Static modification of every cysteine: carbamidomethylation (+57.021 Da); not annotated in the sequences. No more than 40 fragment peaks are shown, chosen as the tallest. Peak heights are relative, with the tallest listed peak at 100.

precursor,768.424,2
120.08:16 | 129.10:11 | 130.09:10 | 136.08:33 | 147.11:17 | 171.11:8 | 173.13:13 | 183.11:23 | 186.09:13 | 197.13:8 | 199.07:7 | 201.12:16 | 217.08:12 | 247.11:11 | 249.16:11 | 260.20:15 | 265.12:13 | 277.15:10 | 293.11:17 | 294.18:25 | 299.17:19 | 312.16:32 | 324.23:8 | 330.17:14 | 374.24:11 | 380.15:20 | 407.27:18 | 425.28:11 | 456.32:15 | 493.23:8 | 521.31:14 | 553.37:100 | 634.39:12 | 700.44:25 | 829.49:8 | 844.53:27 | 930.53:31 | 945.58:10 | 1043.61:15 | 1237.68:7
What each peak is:
y1 +K	147.11
y2 +L	260.20
y3 +N	374.24
y4 +F	521.31
y5 +L	634.39
y7 +PI	844.53
y8 +T	945.58
y10 +YE	1237.68
b2 +IG	171.11
b3 +Q	299.17
y1-H2O	129.10
y1-NH3	130.09
int(PIL)	324.23
int(TPIL)	425.28
imm. F	120.08
imm. Y	136.08
Top hit: IGQYETPILFNLK, probability 99%
Theoretical neutral mass: 1534.8395 Da
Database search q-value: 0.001
Peptide ends: one end was not made by the enzyme

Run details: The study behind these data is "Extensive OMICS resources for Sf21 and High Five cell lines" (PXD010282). Species in the dataset: Spodoptera frugiperda and Trichoplusia ni. Conditions of this sample: strain: Sf21; material: cells; extract: tryptic peptides, high pH reversed-phase prefractionated; method: MaxQuant Andromeda peak list, HCD FTMS. The peptides result from digestion with trypsin. Charge deconvolution was applied to those fragments whose charge was readable.